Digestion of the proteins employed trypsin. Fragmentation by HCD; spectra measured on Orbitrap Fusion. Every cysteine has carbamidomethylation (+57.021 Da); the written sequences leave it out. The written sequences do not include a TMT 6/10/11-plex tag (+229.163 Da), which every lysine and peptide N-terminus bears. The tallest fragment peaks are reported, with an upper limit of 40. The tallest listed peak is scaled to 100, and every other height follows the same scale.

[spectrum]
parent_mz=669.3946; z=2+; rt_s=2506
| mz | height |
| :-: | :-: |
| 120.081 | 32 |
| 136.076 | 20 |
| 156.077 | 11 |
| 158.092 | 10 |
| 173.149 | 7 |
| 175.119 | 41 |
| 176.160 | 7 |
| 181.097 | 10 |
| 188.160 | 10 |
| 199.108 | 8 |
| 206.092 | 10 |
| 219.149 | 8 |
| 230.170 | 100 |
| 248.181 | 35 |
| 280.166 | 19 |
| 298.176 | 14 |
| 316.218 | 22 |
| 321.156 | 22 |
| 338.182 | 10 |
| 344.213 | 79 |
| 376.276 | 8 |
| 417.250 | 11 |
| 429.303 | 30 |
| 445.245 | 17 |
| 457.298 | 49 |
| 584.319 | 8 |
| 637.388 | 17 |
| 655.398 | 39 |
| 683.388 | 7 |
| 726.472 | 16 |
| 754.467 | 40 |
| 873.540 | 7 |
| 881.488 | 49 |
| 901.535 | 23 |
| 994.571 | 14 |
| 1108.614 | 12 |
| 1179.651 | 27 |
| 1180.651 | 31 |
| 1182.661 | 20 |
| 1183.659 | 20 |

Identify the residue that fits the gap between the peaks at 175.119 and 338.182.
The match is tyrosine (Y): gap 163.063, residue mass 163.063.

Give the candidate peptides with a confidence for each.
NLPTVFVYR
Estimated probability: 0.99

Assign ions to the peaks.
{"tag ion": 230.17, "b(1)": 344.21, "b(2)": 457.30, "y(7)": 881.49, "y(1)": 175.12, "b(5)": 754.47, "b(4)": 655.40, "imm. F": 120.08, "a(2)": 429.30, "b(6)": 901.54, "a(1)": 316.22, "y(2)-17": 321.16, "imm. Y": 136.08, "int(PTV-18)": 280.17, "b(4)-18": 637.39, "int(PTVF)": 445.25, "a(5)": 726.47, "y(8)": 994.57, "int(PTV)": 298.18, "y(1)-17": 158.09, "int(PT-18)": 181.10, "y(2)": 338.18, "int(PT)": 199.11, "y(4)": 584.32, "y(5)": 683.39, "a(6)": 873.54}

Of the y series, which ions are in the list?
y1, y2, y4, y5, y7 and y8.

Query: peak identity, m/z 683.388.
At m/z 683.388 the ion is y(5), which denotes the last 5 residues (VFVYR), charge 1+.

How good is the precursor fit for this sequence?
We calculate m/z 669.3926, so the error is +3.0 ppm.